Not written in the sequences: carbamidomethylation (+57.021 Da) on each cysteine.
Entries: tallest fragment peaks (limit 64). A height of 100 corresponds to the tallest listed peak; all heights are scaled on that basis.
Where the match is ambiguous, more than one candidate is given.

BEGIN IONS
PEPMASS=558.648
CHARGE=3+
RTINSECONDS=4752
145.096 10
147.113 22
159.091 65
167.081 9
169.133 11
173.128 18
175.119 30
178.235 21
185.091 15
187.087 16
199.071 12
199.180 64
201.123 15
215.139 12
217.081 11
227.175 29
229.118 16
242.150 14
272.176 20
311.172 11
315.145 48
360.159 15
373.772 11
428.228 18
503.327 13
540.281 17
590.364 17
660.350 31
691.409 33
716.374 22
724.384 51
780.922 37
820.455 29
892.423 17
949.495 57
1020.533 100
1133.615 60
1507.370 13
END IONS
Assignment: ILGAWLAEETSSLRK (very strong)
Calculated mass: 1672.9148 Da | Share of listed intensity explained: 71% | Cleavages seen: 11 of 14 | Protein match: Neurochondrin (Ncdn, Q9Z0E0) | Organism: Mus musculus | Residues whose order the peaks leave open: G3-A4, S12-R14
Identified fragments:
| m/z | ion |
|---|---|
| 147.11 | y1 |
| 159.09 | imm(W) |
| 173.13 | int SL-28 |
| 199.18 | a2 |
| 201.12 | int SL |
| 227.18 | b2 |
| 242.15 | int LGA |
| 315.15 | int GAW |
| 428.23 | int LGAW |
| 503.33 | y4 |
| 590.36 | y5 |
| 660.35 | y11^2+ |
| 691.41 | y6 |
| 724.38 | y13^2+ |
| 780.92 | y14^2+ |
| 820.46 | y7 |
| 949.50 | y8 |
| 1020.53 | y9 |
| 1133.62 | y10 |

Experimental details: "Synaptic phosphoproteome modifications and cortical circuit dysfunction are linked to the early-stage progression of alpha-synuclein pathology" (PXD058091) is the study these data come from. Sample species: Mus musculus. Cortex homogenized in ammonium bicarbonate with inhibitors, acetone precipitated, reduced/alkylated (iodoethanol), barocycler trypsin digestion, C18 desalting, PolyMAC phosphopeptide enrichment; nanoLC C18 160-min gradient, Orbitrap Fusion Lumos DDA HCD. Recorded for this sample: strain: C57; material: sensorimotor cortex homogenate; treatment: alpha-synuclein preformed fibrils; time: 3 months post-injection; extract: phosphopeptide enrichment (PolyMAC). Proteins were digested with trypsin. For these measurements the instrument was Orbitrap Fusion Lumos and fragmentation was done by HCD.